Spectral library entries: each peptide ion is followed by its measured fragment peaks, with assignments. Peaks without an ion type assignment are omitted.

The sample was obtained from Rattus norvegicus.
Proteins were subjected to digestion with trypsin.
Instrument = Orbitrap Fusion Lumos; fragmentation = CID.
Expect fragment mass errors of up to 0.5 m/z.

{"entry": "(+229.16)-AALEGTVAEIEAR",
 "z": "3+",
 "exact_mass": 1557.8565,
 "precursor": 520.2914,
 "peakList": [[246.19,10,"y2"],[375.22,18,"y3"],[377.74,10,"b6-H2O 2+"],[386.78,9,"b6 2+"],[394.32,9,"y7 2+"],[427.35,100,"b7-H2O 2+"],[436.38,46,"b7 2+"],[462.90,8,"b8-H2O 2+"],[471.85,56,"b8 2+"],[488.30,21,"y4"],[514.33,71,"precursor-H2O 3+"],[536.43,18,"b9 2+"],[592.96,34,"b10 2+"],[617.30,28,"y5"],[618.35,7,"y5 13C"],[657.51,24,"b11 2+"],[688.34,63,"y6"],[689.35,17,"y6 13C"],[693.07,11,"b12 2+"],[754.39,7,"b6-H2O"],[772.41,11,"b6"],[871.48,5,"b7"]]}
ID confidence: 99%

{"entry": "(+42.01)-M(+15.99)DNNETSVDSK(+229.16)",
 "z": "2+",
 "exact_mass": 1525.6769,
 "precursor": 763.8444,
 "peakList": [[376.25,22,"y1"],[463.22,29,"y2"],[533.12,7,"b4"],[560.23,7,"y3-H2O"],[578.31,100,"y3"],[662.21,52,"b5"],[663.28,8,"b5 13C"],[669.32,39,"y10 2+"],[677.40,18,"y4"],[755.07,72,"precursor-H2O 2+"],[832.25,11,"b7-H2O"],[865.48,47,"y6"],[931.29,74,"b8-H2O"],[949.38,8,"b8"],[994.52,11,"y7"],[1108.55,7,"y8"],[1151.47,15,"b10"]]}
ID confidence: 99%